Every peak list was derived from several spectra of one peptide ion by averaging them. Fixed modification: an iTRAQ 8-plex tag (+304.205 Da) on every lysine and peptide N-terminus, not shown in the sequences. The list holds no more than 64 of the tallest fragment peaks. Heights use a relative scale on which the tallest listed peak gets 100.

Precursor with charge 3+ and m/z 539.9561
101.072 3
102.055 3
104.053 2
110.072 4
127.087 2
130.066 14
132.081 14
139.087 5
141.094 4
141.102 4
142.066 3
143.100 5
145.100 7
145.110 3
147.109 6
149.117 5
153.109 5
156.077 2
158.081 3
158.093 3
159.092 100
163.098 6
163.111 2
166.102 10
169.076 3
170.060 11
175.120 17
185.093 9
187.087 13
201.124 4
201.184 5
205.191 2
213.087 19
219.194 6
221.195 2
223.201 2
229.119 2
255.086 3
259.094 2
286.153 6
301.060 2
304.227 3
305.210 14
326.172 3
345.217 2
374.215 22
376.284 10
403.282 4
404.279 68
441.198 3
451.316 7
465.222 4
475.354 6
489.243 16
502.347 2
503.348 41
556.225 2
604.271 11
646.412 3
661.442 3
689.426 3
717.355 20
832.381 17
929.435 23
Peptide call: VVWPDLDDAQR
Confidence: high, 99%
PTMs: only the fixed ones; Calculated monoisotopic mass: 1616.8465 Da; Bond coverage: 9 of 10
Matched peaks: 175.120 = y1, 374.215 = y3, 489.243 = y4, 604.271 = y5, 717.355 = y6, 832.381 = y7, 929.435 = y8, 465.222 = y8(2+), 404.279 = b1, 503.348 = b2, 689.426 = b3, 158.093 = y1-NH3, 286.153 = y2-NH3, 376.284 = a1, 475.354 = a2, 661.442 = a3, 185.093 = int(PD-CO), 201.124 = int(DL-CO), 213.087 = int(PD), 229.119 = int(DL), 326.172 = int(PDL), 441.198 = int(PDLD), 556.225 = int(PDLDD), 101.072 = Imm-Q, 159.092 = Imm-W, 305.210 = whole tag

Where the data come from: The sample was taken from Escherichia coli. Frag. method: HCD.